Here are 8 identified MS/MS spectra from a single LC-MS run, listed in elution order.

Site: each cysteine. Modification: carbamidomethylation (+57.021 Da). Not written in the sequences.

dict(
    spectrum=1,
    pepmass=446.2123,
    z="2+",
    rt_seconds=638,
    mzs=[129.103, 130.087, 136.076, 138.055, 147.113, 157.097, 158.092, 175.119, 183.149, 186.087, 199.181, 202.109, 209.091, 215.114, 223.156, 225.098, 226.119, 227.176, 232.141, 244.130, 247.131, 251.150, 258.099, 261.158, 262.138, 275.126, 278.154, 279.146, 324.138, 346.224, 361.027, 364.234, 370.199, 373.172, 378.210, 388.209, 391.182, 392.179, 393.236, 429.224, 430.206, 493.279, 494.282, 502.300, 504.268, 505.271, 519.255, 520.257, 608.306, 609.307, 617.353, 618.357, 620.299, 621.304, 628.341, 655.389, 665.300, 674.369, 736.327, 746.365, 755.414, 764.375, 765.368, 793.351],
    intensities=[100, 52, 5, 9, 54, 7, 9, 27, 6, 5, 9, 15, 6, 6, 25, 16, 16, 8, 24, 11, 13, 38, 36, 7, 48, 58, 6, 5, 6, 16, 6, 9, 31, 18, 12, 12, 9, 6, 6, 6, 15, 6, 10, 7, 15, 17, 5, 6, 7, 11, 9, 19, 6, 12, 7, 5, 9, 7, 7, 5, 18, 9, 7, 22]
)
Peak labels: 175.119: y1, 232.141: y2, 519.255: y5, 620.299: y6, 157.097: b2, 373.172: b4, 158.092: y1-NH3, 215.114: y2-NH3, 129.103: a2, 244.130: a3
Putative IDs:
1) VGDTTADGR [99%]

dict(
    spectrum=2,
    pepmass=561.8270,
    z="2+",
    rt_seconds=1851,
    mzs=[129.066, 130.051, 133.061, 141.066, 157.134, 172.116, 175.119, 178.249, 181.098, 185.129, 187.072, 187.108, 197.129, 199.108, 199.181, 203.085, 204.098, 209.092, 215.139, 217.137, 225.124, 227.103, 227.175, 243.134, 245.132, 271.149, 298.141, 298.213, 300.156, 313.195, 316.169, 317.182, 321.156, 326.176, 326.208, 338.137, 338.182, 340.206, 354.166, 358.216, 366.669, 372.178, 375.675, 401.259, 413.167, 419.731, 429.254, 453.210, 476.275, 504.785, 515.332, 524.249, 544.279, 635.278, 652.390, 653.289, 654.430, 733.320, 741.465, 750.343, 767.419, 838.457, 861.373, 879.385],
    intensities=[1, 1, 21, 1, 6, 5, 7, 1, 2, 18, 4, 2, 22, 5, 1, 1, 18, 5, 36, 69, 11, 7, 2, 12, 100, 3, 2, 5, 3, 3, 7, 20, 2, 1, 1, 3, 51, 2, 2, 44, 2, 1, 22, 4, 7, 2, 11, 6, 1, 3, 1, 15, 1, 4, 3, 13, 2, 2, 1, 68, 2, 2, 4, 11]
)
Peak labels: 175.119: y1, 515.332: y4, 652.390: y5, 767.419: y6, 838.457: y7, 419.731: y7++, 476.275: y8++, 504.785: y9++
Putative IDs:
1) LGLADHQVIR at M+1 [85%]
Likely also present: ELEPEADYR, charge 2, m/z 561.26; its peaks: 243.134: b2, 338.182: y2, 372.178: b3, 453.210: y3, 524.249: y4, 653.289: y5, 750.343: y6, 879.385: y7

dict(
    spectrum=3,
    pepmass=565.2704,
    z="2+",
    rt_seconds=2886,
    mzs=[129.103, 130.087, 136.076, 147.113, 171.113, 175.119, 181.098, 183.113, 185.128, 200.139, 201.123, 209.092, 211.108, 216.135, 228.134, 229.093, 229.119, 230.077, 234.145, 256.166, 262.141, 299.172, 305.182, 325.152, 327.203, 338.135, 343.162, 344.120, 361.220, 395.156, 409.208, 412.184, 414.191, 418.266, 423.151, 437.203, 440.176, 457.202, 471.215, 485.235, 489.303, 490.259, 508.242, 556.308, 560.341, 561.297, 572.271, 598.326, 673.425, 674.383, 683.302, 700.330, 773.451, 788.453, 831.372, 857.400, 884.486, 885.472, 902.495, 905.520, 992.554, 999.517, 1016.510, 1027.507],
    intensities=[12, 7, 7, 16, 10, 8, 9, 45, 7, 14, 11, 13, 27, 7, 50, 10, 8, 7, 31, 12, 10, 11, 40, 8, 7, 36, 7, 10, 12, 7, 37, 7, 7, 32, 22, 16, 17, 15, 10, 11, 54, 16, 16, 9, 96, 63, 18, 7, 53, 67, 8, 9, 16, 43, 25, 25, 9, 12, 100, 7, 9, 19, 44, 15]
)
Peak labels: 147.113: y1, 262.141: y2, 409.208: y3, 572.271: y4, 700.330: y5, 831.372: y6, 171.113: b2, 299.172: b3, 129.103: y1-H2O, 130.087: y1-NH3, 683.302: y5-NH3, 471.215: y7-H2O++, 136.076: Imm-Y
Putative IDs:
1) LGQMQYFDK [90%]
Likely also present: LNNDLAALASK, charge 2, m/z 565.32; its peaks: 228.134: b2, 234.145: y2, 305.182: y3, 418.266: y4, 457.202: b4, 489.303: y5, 560.341: y6, 673.425: y7, 788.453: y8, 902.495: y9

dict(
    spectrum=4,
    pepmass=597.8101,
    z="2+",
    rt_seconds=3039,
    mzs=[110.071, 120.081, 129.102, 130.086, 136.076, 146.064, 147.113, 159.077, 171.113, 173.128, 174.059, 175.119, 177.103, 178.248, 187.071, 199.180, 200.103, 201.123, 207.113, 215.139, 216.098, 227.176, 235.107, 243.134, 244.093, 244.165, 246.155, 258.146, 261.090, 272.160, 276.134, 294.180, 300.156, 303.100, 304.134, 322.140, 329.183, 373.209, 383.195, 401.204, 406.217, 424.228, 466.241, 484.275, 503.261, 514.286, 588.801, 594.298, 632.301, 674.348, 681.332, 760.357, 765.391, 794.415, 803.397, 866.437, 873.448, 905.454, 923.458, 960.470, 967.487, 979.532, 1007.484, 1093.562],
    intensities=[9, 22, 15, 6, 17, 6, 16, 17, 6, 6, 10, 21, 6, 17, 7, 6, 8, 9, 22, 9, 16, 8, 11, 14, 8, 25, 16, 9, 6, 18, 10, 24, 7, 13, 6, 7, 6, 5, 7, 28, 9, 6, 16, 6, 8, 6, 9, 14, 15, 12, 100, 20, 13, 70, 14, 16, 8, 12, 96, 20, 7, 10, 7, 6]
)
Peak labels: 175.119: y1, 466.241: y4, 594.298: y5, 681.332: y6, 794.415: y7, 923.458: y8, 1093.562: y10, 159.077: b2, 272.160: b3, 401.204: b4, 514.286: b5, 905.454: y8-H2O, 383.195: b4-H2O, 244.165: a3, 373.209: a4, 588.801: precursor-H2O++, 171.113: internal-GI, 173.128: internal-IS-CO, 201.123: internal-IS, 207.113: internal-FS-CO, 215.139: internal-IE-CO, 216.098: internal-SQ, 235.107: internal-FS, 243.134: internal-IE, 300.156: internal-GIE, 329.183: internal-ISQ, 120.081: Imm-F
Putative IDs:
1) TGIEISQGFSR [99%]

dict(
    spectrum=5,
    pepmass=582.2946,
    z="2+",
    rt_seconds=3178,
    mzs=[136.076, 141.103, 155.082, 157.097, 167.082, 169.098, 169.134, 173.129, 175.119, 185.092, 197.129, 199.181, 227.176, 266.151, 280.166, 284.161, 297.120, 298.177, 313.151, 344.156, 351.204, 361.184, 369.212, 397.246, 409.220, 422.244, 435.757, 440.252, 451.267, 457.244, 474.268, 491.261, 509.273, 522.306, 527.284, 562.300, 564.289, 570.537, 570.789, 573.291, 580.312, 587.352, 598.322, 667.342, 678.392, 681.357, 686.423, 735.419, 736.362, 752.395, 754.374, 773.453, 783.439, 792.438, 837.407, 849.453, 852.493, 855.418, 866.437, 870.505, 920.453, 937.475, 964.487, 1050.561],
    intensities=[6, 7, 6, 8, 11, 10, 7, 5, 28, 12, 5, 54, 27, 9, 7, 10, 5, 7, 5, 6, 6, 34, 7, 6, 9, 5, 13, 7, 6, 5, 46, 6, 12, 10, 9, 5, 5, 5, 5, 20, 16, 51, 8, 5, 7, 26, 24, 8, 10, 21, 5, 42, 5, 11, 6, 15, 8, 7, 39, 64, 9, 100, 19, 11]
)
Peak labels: 175.119: y1, 409.220: y3, 522.306: y4, 678.392: y6, 735.419: y7, 792.438: y8, 849.453: y9, 964.487: y10, 297.120: b3-H2O, 573.291: precursor-H2O++
Putative IDs:
1) QADGGGGVLSFR [90%]
Likely also present: LLANATELYR, charge 2, m/z 582.33; its peaks: 227.176: b2, 451.267: y3, 580.312: y4, 681.357: y5, 752.395: y6, 866.437: y7, 937.475: y8, 1050.561: y9

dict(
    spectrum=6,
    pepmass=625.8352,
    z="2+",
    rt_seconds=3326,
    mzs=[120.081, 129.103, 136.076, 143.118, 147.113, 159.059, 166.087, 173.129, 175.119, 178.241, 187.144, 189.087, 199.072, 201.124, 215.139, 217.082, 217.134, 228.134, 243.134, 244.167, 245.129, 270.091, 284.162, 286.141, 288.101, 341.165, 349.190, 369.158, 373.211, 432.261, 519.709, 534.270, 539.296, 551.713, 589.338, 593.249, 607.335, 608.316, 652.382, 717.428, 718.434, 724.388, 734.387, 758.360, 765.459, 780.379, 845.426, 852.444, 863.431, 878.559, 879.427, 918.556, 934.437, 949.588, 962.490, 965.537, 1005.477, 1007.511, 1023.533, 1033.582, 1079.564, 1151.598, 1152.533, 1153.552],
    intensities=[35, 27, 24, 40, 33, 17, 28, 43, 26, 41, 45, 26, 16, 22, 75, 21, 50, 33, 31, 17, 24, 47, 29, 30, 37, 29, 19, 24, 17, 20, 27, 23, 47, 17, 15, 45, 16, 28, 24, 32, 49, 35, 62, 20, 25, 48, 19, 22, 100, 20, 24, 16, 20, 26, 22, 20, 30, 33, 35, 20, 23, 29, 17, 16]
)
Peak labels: 147.113: y1, 724.388: y6, 852.444: y7, 965.537: y8, 1151.598: y10, 286.141: b3, 129.103: a2, 136.076: Imm-Y
Putative IDs:
1) VGELQAEYLTK [90%]
Likely also present: STLALILPHTGK, charge 2, m/z 625.88; its peaks: 189.087: b2, 373.211: b4, 539.296: y5, 652.382: y6, 765.459: y7, 949.588: y9

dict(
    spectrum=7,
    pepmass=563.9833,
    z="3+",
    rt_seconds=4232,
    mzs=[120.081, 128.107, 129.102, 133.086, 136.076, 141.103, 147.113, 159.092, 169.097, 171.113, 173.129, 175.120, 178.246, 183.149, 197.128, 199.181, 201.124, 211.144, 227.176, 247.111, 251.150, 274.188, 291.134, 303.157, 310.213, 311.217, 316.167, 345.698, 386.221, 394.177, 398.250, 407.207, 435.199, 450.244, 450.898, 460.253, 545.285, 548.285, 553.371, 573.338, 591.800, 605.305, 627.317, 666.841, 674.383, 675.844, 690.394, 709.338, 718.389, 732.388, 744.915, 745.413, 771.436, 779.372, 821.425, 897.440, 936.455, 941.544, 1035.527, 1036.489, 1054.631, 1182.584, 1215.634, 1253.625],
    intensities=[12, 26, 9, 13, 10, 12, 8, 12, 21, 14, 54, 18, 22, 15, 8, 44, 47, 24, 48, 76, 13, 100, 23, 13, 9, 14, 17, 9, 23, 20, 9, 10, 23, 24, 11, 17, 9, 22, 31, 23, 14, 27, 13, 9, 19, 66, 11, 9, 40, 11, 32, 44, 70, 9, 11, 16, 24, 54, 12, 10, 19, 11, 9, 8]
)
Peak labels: 147.113: y1, 821.425: y7, 936.455: y8, 1035.527: y9, 1182.584: y10, 591.800: y10++, 1253.625: y11, 627.317: y11++, 675.844: y12++, 450.898: y12+++, 732.388: y13++, 227.176: b2, 129.102: y1-H2O, 666.841: y12-H2O++, 199.181: a2, 120.081: Imm-F
Putative IDs:
1) LLIPAFVDAHTHLDK [99%]

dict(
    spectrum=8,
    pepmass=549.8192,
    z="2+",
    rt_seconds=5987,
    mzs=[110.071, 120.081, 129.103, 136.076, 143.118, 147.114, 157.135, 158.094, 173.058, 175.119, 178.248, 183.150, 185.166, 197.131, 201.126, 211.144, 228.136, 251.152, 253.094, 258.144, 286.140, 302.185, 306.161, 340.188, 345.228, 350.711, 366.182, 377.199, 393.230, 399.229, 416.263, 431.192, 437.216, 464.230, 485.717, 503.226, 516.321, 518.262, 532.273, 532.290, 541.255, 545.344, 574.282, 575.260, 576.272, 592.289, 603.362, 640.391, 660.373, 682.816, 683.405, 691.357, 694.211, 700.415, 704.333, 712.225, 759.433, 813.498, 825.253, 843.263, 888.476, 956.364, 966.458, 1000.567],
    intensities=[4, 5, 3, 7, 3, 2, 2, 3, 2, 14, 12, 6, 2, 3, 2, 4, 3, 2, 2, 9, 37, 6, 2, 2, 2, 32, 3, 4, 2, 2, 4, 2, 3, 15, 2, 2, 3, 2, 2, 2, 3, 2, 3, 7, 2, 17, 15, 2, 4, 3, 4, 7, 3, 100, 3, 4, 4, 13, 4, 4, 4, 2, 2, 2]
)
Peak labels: 175.119: y1, 603.362: y5, 302.185: y5++, 700.415: y6, 350.711: y6++, 813.498: y7, 173.058: b2, 286.140: b3, 399.229: b4, 158.094: y1-NH3, 258.144: a3, 183.150: internal-LP-CO, 211.144: internal-LP, 120.081: Imm-F
Putative IDs:
1) DGLLPPIFAR [99%]

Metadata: Organism: Moorella thermoacetica ATCC 39073. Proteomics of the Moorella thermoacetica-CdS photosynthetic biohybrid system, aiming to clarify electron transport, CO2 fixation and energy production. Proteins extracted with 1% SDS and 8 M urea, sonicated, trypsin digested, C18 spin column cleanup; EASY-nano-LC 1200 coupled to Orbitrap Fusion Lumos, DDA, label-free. Conditions of this sample: strain: ATCC 39073. Protein digestion was performed with trypsin. Fragmentation: HCD; instrument: Orbitrap Fusion Lumos.